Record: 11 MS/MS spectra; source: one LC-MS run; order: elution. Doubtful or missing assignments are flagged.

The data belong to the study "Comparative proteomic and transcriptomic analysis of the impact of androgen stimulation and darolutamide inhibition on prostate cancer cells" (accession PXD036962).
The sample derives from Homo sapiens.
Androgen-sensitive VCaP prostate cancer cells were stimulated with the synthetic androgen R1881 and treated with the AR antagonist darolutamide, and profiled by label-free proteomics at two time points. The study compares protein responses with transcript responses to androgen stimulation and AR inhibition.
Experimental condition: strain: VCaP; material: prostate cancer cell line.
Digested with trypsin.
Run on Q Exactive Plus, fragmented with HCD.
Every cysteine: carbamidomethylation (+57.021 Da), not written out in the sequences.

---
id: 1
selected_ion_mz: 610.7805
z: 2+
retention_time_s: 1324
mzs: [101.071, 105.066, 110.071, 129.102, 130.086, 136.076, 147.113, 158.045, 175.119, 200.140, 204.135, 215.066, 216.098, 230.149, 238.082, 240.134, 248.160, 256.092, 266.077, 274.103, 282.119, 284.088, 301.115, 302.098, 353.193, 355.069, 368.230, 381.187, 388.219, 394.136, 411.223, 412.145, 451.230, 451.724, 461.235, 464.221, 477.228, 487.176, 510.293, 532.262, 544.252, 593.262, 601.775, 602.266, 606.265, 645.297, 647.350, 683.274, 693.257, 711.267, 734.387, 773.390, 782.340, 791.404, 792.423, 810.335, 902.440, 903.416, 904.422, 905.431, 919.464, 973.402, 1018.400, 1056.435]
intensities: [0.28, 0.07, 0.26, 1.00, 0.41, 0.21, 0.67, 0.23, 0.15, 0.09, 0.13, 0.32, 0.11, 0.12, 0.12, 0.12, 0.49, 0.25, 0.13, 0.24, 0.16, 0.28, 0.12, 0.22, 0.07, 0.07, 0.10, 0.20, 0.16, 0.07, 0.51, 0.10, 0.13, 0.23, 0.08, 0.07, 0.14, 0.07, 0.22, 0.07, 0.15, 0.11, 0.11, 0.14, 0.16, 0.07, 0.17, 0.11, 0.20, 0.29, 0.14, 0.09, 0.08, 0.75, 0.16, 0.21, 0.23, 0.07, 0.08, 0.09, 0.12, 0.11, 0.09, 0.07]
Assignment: (+27.99)-EGSQGSHVYTK
Confidence: 90%
Error: -0.4 ppm
Bond coverage: 10 of 10
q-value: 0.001
Protein's organism: Bos taurus
Precursor neutral mass: 1219.546 Da
Assigned peaks: 147.113 -> y1 | 248.160 -> y2 | 411.223 -> y3 | 510.293 -> y4 | 647.350 -> y5 | 734.387 -> y6 | 791.404 -> y7 | 919.464 -> y8 | 532.262 -> y10++ | 158.045 -> b1 | 215.066 -> b2 | 302.098 -> b3 | 487.176 -> b5 | 711.267 -> b7 | 810.335 -> b8 | 973.402 -> b9 | 129.102 -> y1-H2O | 130.086 -> y1-NH3 | 230.149 -> y2-H2O | 773.390 -> y7-H2O | 902.440 -> y8-NH3 | 451.230 -> y8-H2O++ | 451.724 -> y8-NH3++ | 284.088 -> b3-H2O | 412.145 -> b4-H2O | 693.257 -> b7-H2O | 1056.435 -> b10-H2O | 274.103 -> a3 | 683.274 -> a7 | 782.340 -> a8 | 601.775 -> p-H2O++ | 602.266 -> p-NH3++ | 216.098 -> SQ internal | 282.119 -> GSH internal | 381.187 -> GSHV internal | 101.071 -> imm. Q | 110.071 -> imm. H | 136.076 -> imm. Y

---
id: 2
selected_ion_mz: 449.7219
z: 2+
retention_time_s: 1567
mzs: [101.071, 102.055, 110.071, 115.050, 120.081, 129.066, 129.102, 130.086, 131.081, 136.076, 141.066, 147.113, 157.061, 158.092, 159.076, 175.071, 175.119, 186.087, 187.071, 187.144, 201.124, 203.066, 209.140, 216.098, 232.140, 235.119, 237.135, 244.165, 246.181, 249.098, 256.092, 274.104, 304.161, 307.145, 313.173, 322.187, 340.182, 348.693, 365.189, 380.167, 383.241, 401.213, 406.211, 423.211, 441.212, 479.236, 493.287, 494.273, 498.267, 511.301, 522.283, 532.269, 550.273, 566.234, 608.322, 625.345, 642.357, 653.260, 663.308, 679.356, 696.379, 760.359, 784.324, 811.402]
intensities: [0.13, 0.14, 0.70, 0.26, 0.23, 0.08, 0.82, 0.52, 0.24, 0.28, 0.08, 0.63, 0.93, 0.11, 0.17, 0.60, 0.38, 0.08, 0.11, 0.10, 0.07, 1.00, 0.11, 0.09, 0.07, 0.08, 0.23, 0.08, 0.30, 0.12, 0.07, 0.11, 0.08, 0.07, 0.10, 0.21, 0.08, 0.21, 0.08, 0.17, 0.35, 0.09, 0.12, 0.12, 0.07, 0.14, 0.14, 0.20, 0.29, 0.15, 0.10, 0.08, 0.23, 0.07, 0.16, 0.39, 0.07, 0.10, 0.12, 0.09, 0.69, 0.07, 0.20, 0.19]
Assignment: SDANQHVK
Confidence: 99%
Error: -1.3 ppm
Bond coverage: 7 of 7
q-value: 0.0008
Protein's organism: Homo sapiens
Precursor neutral mass: 897.429 Da
Assigned peaks: 147.113 -> y1 | 246.181 -> y2 | 383.241 -> y3 | 511.301 -> y4 | 625.345 -> y5 | 313.173 -> y5++ | 696.379 -> y6 | 348.693 -> y6++ | 811.402 -> y7 | 406.211 -> y7++ | 203.066 -> b2 | 274.104 -> b3 | 653.260 -> b6 | 129.102 -> y1-H2O | 130.086 -> y1-NH3 | 493.287 -> y4-H2O | 494.273 -> y4-NH3 | 608.322 -> y5-NH3 | 679.356 -> y6-NH3 | 340.182 -> y6-NH3++ | 256.092 -> b3-H2O | 175.071 -> a2 | 441.212 -> p-NH3++ | 158.092 -> AN-CO internal | 159.076 -> DA-CO internal | 186.087 -> AN internal | 187.071 -> DA internal | 209.140 -> HV-CO internal | 237.135 -> HV internal | 380.167 -> NQH internal | 479.236 -> NQHV internal | 101.071 -> imm. Q | 110.071 -> imm. H

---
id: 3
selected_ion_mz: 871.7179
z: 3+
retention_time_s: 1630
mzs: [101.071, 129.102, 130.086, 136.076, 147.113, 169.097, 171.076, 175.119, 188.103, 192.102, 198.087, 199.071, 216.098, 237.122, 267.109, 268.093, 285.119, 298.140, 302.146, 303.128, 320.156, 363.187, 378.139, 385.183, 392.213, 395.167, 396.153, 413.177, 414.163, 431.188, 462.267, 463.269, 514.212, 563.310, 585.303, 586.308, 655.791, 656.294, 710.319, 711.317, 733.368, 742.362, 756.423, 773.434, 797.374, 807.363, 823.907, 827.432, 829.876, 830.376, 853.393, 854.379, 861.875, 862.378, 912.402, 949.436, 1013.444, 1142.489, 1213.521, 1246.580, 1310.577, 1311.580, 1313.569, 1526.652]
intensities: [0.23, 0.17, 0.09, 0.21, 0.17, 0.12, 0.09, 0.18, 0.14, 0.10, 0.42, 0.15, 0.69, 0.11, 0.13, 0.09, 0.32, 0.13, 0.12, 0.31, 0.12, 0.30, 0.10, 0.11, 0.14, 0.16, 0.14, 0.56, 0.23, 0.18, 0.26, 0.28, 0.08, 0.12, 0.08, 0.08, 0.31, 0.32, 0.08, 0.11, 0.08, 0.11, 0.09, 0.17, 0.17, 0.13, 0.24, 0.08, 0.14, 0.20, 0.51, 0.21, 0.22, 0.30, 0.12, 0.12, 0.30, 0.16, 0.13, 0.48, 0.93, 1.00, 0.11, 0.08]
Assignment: YTDGDQNHQSGSEKEDTIVDGTSK via the M+2 peak
Confidence: 40%
Runners-up: YTDGDQN(+0.98)HQSGSEKEDTIVDGTSK via the M+1 peak - 15%
Precursor neutral mass: 2612.132 Da (M+2 peak)
Assigned peaks for the leading candidate: 147.113 -> y1 | 392.213 -> y4 | 733.368 -> y14++ | 129.102 -> y1-H2O | 130.086 -> y1-NH3 | 237.122 -> a2 | 101.071 -> imm. Q | 136.076 -> imm. Y

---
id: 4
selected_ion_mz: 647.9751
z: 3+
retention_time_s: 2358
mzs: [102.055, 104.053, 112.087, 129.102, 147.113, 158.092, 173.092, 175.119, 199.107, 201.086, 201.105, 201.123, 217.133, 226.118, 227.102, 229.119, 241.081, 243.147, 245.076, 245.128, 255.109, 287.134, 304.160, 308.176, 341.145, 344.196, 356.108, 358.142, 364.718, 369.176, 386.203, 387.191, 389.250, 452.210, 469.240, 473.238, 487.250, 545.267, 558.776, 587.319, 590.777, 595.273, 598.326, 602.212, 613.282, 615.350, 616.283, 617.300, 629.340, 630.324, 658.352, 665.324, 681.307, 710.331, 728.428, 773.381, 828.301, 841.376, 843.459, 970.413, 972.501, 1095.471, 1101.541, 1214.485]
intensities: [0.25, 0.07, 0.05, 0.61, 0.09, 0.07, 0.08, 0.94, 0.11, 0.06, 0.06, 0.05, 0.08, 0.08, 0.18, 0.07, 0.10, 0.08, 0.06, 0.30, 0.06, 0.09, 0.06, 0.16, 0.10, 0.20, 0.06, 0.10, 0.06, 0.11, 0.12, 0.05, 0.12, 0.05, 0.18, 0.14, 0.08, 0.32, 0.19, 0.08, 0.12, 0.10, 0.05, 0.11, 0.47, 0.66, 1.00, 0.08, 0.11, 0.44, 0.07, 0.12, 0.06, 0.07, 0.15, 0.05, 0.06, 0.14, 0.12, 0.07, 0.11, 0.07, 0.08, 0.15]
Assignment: (+27.99)-ETKPEPMEEDLPENKK
Confidence: 80%
Runners-up: ET(+27.99)KPEPMEEDLPENKK - 5%
Protein's organism: Homo sapiens
Precursor neutral mass: 1940.903 Da
Assigned peaks for the leading candidate: 147.113 -> y1 | 389.250 -> y3 | 615.350 -> y5 | 308.176 -> y5++ | 728.428 -> y6 | 364.718 -> y6++ | 843.459 -> y7 | 972.501 -> y8 | 1101.541 -> y9 | 665.324 -> y11++ | 387.191 -> b3 | 613.282 -> b5 | 710.331 -> b6 | 841.376 -> b7 | 970.413 -> b8 | 1214.485 -> b10 | 129.102 -> y1-H2O | 241.081 -> b2-H2O | 369.176 -> b3-H2O | 595.273 -> b5-H2O | 341.145 -> PEN internal | 358.142 -> EPM internal | 469.240 -> PENK internal | 602.212 -> PMEED internal | 102.055 -> imm. E | 104.053 -> imm. M

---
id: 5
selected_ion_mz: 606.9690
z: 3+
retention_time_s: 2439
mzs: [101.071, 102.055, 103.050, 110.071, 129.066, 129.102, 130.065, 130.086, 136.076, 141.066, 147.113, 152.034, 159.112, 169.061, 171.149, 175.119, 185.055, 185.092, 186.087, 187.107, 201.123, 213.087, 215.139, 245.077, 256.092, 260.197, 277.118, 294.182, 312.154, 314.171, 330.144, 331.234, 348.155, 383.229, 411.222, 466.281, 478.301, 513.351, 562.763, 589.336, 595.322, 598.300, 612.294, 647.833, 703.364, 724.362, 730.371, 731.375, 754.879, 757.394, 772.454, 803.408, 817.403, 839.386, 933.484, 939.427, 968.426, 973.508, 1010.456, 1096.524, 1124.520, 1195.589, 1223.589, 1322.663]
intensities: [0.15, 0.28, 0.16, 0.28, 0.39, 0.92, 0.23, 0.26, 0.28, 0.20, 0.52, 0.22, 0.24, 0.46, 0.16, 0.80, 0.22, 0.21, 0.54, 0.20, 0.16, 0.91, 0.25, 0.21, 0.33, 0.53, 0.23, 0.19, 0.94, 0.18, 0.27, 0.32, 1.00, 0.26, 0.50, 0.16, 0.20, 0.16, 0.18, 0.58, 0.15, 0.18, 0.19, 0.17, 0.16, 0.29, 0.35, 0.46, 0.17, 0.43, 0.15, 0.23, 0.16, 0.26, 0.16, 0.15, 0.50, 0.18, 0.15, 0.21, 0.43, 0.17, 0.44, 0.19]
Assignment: GQPDVVVK(+27.99)EDEEYKR
Confidence: 85%
Error: +3.1 ppm
Bond coverage: 10 of 14
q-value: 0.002
Protein's organism: Homo sapiens
Precursor neutral mass: 1817.885 Da
Assigned peaks: 175.119 -> y1 | 466.281 -> y3 | 595.322 -> y4 | 724.362 -> y5 | 839.386 -> y6 | 968.426 -> y7 | 1124.520 -> y8 | 562.763 -> y8++ | 1223.589 -> y9 | 612.294 -> y9++ | 1322.663 -> y10 | 817.403 -> y13++ | 186.087 -> b2 | 169.061 -> b2-NH3 | 312.154 -> PDV internal | 314.171 -> DVV internal | 411.222 -> PDVV internal | 101.071 -> imm. Q | 102.055 -> imm. E | 136.076 -> imm. Y

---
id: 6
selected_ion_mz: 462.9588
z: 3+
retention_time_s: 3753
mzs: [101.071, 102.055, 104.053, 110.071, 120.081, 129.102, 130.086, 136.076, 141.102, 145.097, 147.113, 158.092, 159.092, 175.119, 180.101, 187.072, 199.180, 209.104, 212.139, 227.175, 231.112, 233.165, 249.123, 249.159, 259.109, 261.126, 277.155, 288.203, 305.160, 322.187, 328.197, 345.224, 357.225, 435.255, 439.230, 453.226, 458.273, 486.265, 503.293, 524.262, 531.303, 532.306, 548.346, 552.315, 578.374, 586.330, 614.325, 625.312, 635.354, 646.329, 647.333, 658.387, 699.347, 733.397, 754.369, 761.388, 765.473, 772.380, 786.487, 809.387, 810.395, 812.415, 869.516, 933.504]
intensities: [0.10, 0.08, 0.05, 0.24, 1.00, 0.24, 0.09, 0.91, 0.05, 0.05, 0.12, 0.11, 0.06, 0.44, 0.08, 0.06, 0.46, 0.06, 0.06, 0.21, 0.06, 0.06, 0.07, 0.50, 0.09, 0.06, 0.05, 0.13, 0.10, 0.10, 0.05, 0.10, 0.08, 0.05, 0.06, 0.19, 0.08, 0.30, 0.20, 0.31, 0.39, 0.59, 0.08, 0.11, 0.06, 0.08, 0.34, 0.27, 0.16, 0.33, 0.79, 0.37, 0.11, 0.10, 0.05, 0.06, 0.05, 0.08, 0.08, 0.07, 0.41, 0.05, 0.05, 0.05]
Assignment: ILLLM(+15.99)KPSVLSR via the M+1 peak
Confidence: 75%
Precursor neutral mass: 1385.855 Da (M+1 peak)
Assigned peaks: 175.119 -> y1 | 658.387 -> y6 | 786.487 -> y7 | 227.175 -> b2 | 158.092 -> y1-NH3 | 357.225 -> y3-H2O | 869.516 -> y8-CH4SO | 199.180 -> a2 | 104.053 -> imm. M

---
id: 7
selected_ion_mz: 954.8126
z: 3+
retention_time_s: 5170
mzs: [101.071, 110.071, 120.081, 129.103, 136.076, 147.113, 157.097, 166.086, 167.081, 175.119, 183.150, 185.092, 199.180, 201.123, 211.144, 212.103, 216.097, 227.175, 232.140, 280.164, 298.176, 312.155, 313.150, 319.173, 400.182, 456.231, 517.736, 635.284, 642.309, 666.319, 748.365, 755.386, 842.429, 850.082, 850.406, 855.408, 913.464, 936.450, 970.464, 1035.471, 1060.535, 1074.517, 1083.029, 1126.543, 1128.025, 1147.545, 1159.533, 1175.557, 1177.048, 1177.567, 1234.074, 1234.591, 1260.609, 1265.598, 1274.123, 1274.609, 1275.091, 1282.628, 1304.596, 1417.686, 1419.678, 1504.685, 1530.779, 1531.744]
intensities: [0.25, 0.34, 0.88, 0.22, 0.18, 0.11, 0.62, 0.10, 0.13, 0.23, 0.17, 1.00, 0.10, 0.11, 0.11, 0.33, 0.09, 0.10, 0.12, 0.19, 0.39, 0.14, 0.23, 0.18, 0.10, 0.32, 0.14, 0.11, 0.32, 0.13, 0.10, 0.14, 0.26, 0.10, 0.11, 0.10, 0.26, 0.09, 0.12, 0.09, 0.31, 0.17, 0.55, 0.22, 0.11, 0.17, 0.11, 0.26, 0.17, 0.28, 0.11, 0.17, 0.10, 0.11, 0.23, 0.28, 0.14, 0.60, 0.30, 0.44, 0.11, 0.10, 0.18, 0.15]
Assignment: SPLPNTSPQGTNHLIEDFASLWHSGR via the M+1 peak
Confidence: 99%
Bond coverage: 18 of 25
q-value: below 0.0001
Protein's organism: Homo sapiens
Precursor neutral mass: 2861.416 Da (M+1 peak)
Assigned peaks: 175.119 -> y1 | 232.140 -> y2 | 319.173 -> y3 | 456.231 -> y4 | 642.309 -> y5 | 755.386 -> y6 | 842.429 -> y7 | 913.464 -> y8 | 1060.535 -> y9 | 1175.557 -> y10 | 1304.596 -> y11 | 1417.686 -> y12 | 1530.779 -> y13 | 970.464 -> y17++ | 1083.029 -> y19++ | 1126.543 -> y20++ | 1282.628 -> y23++ | 855.408 -> y23+++ | 185.092 -> b2 | 298.176 -> b3 | 666.319 -> b13++ | 313.150 -> y5-NH3++ | 1074.517 -> y19-NH3++ | 167.081 -> b2-H2O | 280.164 -> b3-H2O | 157.097 -> a2 | 183.150 -> PL-CO internal | 199.180 -> LI-CO internal | 201.123 -> SL internal | 211.144 -> PL internal | 212.103 -> PN internal | 216.097 -> NT internal | 227.175 -> LI internal | 400.182 -> PNTS internal | 101.071 -> imm. Q | 110.071 -> imm. H | 120.081 -> imm. F

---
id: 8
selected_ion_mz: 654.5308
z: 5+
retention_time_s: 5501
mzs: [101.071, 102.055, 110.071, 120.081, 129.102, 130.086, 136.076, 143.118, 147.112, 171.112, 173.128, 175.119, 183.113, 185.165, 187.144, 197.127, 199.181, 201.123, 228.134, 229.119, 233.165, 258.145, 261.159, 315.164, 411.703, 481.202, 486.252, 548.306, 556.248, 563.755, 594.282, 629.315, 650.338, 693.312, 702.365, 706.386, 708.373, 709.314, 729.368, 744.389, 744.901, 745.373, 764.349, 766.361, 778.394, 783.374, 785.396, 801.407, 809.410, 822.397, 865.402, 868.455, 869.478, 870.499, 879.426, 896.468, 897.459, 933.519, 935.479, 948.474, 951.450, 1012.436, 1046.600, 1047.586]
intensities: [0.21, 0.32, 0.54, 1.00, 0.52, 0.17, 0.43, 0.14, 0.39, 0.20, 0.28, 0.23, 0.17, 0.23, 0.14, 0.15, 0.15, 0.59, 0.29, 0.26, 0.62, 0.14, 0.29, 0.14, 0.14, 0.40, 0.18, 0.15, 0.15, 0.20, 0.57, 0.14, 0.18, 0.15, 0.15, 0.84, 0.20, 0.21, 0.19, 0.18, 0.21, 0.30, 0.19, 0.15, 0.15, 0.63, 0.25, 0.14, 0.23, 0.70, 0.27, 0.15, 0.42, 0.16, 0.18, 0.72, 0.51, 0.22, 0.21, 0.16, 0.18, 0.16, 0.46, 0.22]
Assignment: LDHDIIDLEQTATHLQLALNFTAHM(+15.99)AYR via the M+2 peak
Confidence: 60%
Runners-up: LDHDIIDLEQTATHLQ(+0.98)LALNFTAHM(+15.99)AYR via the M+1 peak - 15%; LDHDIIDLEQ(+0.98)TATHLQLALNFTAHM(+15.99)AYR via the M+1 peak - 10%
Protein's organism: Homo sapiens
Precursor neutral mass: 3267.618 Da (M+2 peak)
Assigned peaks for the leading candidate: 175.119 -> y1 | 556.248 -> y4 | 693.312 -> y5 | 764.349 -> y6 | 865.402 -> y7 | 563.755 -> y9++ | 229.119 -> b2 | 481.202 -> b4 | 594.282 -> b5 | 822.397 -> b7 | 411.703 -> b7++ | 935.479 -> b8 | 801.407 -> b21+++ | 629.315 -> y5-CH4SO | 201.123 -> a2 | 101.071 -> imm. Q | 102.055 -> imm. E | 110.071 -> imm. H | 120.081 -> imm. F | 136.076 -> imm. Y

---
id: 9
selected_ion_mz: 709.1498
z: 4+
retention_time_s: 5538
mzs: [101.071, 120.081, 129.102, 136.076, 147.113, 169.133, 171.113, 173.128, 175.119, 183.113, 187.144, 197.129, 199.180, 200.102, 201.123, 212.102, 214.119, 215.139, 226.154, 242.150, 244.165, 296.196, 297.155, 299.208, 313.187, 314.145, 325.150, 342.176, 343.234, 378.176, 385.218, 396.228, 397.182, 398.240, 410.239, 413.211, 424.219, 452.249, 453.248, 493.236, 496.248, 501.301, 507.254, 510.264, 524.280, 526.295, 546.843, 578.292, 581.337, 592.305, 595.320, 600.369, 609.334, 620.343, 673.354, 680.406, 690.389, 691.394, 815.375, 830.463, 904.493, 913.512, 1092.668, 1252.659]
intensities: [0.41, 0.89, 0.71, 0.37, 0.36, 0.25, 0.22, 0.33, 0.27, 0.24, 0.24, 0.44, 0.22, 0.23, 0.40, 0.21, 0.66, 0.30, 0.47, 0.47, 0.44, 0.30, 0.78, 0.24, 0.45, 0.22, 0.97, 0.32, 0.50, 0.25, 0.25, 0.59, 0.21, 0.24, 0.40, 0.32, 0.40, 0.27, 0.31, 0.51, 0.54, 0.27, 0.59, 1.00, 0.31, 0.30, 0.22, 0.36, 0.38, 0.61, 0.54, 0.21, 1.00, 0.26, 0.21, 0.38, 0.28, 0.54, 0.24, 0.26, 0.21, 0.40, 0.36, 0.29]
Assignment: KLQGIMELIESIPKPEPVTEVSAPVK via the M+1 peak
Confidence: 90%
Bond coverage: 7 of 25
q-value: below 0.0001
Protein's organism: Homo sapiens
Precursor neutral mass: 2832.570 Da (M+1 peak)
Assigned peaks: 147.113 -> y1 | 343.234 -> y3 | 501.301 -> y5 | 600.369 -> y6 | 830.463 -> y8 | 1252.659 -> y12 | 913.512 -> b8 | 129.102 -> y1-H2O | 242.150 -> y5-H2O++ | 410.239 -> b4-NH3 | 101.071 -> imm. Q

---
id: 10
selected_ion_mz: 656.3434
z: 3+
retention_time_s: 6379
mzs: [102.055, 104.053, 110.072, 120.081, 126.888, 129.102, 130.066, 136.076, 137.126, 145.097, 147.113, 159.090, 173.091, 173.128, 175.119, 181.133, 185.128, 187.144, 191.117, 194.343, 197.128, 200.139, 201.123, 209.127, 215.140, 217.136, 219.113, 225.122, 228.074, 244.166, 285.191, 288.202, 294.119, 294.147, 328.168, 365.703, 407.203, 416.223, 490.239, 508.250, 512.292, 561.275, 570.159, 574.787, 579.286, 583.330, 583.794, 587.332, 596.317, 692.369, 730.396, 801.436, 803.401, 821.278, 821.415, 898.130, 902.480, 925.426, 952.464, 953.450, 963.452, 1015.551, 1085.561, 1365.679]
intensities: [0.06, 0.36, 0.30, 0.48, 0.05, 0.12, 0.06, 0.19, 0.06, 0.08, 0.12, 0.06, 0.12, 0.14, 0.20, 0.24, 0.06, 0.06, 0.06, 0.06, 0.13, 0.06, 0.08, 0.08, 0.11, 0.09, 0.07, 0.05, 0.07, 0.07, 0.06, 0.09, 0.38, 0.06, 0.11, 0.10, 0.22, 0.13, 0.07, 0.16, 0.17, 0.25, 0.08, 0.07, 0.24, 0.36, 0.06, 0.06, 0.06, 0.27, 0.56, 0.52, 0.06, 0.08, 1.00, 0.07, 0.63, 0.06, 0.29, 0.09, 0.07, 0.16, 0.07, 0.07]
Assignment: (+27.99)-GAHLTALEMLTAFASHIR
Confidence: 85%
Error: -0.6 ppm
Bond coverage: 14 of 17
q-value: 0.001
Protein's organism: Homo sapiens
Precursor neutral mass: 1966.008 Da
Assigned peaks: 175.119 -> y1 | 288.202 -> y2 | 512.292 -> y4 | 583.330 -> y5 | 730.396 -> y6 | 365.703 -> y6++ | 801.436 -> y7 | 902.480 -> y8 | 294.119 -> b3 | 407.203 -> b4 | 508.250 -> b5 | 579.286 -> b6 | 692.369 -> b7 | 821.415 -> b8 | 952.464 -> b9 | 583.794 -> b11++ | 490.239 -> b5-H2O | 561.275 -> b6-H2O | 803.401 -> b8-H2O | 574.787 -> b11-H2O++ | 145.097 -> TA-CO internal | 173.091 -> TA internal | 185.128 -> AL internal | 187.144 -> LT-CO internal | 191.117 -> AF-CO internal | 197.128 -> LT-H2O internal | 215.140 -> LT internal | 219.113 -> AF internal | 102.055 -> imm. E | 104.053 -> imm. M | 110.072 -> imm. H | 120.081 -> imm. F

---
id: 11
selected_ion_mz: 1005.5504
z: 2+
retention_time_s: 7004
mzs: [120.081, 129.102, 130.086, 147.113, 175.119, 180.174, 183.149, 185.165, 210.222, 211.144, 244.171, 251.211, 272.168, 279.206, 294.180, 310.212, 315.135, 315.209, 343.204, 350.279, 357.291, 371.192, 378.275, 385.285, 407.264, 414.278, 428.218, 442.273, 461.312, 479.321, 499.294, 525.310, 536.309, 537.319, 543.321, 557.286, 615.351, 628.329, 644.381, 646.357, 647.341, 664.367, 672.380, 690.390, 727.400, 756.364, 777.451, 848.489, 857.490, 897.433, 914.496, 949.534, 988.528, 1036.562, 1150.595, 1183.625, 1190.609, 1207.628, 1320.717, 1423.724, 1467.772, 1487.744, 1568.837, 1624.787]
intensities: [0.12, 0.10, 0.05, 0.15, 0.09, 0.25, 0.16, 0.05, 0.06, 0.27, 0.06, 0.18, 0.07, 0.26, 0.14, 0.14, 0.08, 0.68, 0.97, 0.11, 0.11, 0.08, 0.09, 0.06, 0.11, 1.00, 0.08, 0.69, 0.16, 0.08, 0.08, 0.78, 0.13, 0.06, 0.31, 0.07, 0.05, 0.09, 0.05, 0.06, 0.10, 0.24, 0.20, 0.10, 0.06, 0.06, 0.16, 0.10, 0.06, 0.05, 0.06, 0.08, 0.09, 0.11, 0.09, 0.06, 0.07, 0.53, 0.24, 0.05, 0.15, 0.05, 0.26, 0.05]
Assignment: VIPLVTGFIEALFM(+15.99)TVDK via the M+1 peak
Confidence: 30%
Precursor neutral mass: 2009.086 Da (M+1 peak)
Assigned peaks: 147.113 -> y1 | 756.364 -> y6 | 1487.744 -> y13 | 310.212 -> b3 | 129.102 -> y1-H2O | 130.086 -> y1-NH3 | 343.204 -> y3-H2O | 185.165 -> a2 | 120.081 -> imm. F